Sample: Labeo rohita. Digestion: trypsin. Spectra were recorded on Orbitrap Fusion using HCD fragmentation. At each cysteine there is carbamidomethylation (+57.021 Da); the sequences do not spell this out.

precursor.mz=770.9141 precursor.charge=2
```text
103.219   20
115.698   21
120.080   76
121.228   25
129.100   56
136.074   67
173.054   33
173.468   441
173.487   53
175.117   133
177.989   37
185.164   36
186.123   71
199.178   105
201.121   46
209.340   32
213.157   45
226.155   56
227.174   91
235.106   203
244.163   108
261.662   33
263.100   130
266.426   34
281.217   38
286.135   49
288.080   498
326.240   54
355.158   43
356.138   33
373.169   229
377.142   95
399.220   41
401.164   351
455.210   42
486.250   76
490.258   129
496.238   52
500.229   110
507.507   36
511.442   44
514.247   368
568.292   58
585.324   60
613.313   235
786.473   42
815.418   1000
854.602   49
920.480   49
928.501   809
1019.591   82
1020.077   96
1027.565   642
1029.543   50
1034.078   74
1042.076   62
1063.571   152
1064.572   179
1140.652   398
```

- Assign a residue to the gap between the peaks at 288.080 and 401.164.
  A residue mass of 113.084, that of leucine or isoleucine (L/I), matches the observed gap of 113.084.

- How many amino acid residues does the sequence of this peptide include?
  14 residues long.

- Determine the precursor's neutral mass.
  M = (m/z − 1.00728) × 2 = 1539.814 Da.

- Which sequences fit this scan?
  * DGDILVLPLDLSDR	0.99

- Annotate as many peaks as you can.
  {"175.117": "y1", "490.258": "y4", "815.418": "y7", "928.501": "y8", "1027.565": "y9", "1140.652": "y10", "173.054": "b2", "288.080": "b3", "401.164": "b4", "514.247": "b5", "613.313": "b6", "496.238": "b5-H2O", "373.169": "a4", "486.250": "a5", "185.164": "internal-LV-CO", "199.178": "internal-IL-CO", "201.121": "internal-LS", "213.157": "internal-LV", "227.174": "internal-IL", "286.135": "internal-GDI", "326.240": "internal-ILV", "399.220": "internal-GDIL"}

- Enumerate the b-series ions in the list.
  b2, b3, b4, b5 and b6.

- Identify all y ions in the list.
  y1, y4, y7, y8, y9 and y10.

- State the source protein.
  Dehydrogenase/reductase SDR family member 7 (H4Q32_009337, A0ABQ8M4T2), residues 102 to 115.